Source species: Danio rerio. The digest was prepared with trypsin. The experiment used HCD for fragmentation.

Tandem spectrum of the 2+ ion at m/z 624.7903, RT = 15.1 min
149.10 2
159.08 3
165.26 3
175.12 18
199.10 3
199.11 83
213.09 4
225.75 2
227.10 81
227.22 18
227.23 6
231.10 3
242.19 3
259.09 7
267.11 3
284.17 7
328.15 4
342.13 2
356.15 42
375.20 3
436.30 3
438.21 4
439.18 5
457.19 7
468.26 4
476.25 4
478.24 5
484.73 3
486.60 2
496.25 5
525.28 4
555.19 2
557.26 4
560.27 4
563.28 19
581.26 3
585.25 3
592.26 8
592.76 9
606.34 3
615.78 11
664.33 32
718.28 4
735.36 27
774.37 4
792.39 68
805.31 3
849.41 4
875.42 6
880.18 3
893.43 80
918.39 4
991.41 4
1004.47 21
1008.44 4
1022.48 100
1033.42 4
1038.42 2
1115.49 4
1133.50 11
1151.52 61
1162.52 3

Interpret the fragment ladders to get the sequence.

The precursor ion at m/z 624.7903 carries charge 2+, so its neutral mass is 1247.566 Da.

Beginning at water plus a proton (19.018), read the y ions from the C-terminus:
y1 175.12: +156.10 = R
y3 375.20: +200.08 = a gap that may be A + E, or C + P (this step gives no order)
y4 476.25: +101.05 = T
y5 563.28: +87.03 = S
y6 664.33: +101.05 = T
y7 735.36: +71.03 = A
y8 792.39: +57.03 = G
y9 893.43: +101.04 = T
y10 1022.48: +129.05 = E
y11 1151.52: +129.04 = E
From the last y ion up to MH+: 97.05 = P

b fragments, read from the N-terminus, starting with one proton (1.007):
b2 227.10: +226.09 = a gap that may be E + P (this step gives no order)
b3 356.15: +129.05 = E
b4 457.19: +101.04 = T
b? 585.25: +128.06 = a gap that may be Q, or A + G (this step gives no order)

Reading, N- to C-terminus: PEETGATST<gap 200.08>R (unresolved stretches are given as masses).

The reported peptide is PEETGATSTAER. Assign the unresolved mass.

- AE: calculated 200.080, observed 200.08
Its calculated mass is 1247.563 Da, and the precursor gives 1247.566.

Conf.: 99%
Ions assigned: 159.08 TG internal | 175.12 y1 | 199.11 a2 | 213.09 ET-H2O internal | 227.10 b2 | 231.10 ET internal | 259.09 EE internal | 328.15 a3 | 356.15 b3 | 375.20 y3 | 438.21 y9-H2O²⁺ | 439.18 b4-H2O | 457.19 b4 | 476.25 y4 | 557.26 a6 | 563.28 y5 | 585.25 b6 | 615.78 precursor-H2O²⁺ | 664.33 y6 | 735.36 y7 | 774.37 y8-H2O | 792.39 y8 | 875.42 y9-H2O | 893.43 y9 | 1004.47 y10-H2O | 1022.48 y10 | 1133.50 y11-H2O | 1151.52 y11